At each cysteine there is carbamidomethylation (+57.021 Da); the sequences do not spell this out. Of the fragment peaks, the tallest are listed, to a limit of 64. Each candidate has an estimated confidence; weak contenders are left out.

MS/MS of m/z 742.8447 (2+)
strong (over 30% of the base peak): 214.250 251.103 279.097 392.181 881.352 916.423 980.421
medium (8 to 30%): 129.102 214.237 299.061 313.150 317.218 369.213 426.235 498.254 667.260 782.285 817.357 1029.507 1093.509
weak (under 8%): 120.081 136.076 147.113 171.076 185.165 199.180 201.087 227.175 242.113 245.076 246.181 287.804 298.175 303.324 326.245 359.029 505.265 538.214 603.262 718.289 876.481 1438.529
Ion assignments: 279.097: b2 | 392.181: b3 | 251.103: a2 | 980.421: y8 | 916.423: y8-CH4SO | 881.352: y7 | 1093.509: y9 | 817.357: y7-CH4SO | 782.285: y6 | 1029.507: y9-CH4SO | 129.102: y1-H2O | 667.260: y5 | 227.175: int. LI | 147.113: y1 | 136.076: immonium Y | 199.180: int. LI-CO | 718.289: y6-CH4SO | 505.265: b4 | 326.245: int. LIV | 603.262: y5-CH4SO | 538.214: y4 | 245.076: int. DE
Top hit: DYLIVVDEM(ox)DEK, very strong
Bond coverage: 8 of 11 | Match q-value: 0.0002 | Source protein: Large ribosomal subunit protein uL4 (rplD, B9L6N2) | Protein positions: 139-150 | Measured neutral mass: 1483.675 Da | Order not shown by the fragments: D1-Y2, M9-E11

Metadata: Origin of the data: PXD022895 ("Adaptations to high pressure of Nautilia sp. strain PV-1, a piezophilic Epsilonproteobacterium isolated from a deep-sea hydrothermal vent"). The sample comes from Nautilia sp. PV-1. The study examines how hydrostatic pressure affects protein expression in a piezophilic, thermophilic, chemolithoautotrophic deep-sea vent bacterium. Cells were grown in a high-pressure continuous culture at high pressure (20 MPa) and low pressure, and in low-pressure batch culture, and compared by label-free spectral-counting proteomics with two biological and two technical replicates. The proteins had been digested by trypsin. Data acquired on Q Exactive HF.